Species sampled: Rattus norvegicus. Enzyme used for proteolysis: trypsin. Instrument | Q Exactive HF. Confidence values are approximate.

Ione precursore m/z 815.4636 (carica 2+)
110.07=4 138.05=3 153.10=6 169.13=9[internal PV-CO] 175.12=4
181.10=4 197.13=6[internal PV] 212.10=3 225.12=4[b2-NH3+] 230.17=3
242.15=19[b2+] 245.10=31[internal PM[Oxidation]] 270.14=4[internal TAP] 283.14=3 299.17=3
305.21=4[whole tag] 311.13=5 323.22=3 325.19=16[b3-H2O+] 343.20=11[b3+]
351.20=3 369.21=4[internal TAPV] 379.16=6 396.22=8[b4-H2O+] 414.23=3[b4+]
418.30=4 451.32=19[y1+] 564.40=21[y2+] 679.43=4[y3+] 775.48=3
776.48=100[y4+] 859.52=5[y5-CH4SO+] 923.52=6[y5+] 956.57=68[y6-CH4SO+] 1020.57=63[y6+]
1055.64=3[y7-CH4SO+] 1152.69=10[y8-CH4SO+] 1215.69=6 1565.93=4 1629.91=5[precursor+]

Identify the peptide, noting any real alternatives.
LQTAPVPM[Oxidation]PDLK[TMTpro] 0.98

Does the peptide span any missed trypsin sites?
Missed sites: 0.

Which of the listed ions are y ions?
y1, y2, y3, y4, y5 and y6.

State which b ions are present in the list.
b2, b3 and b4.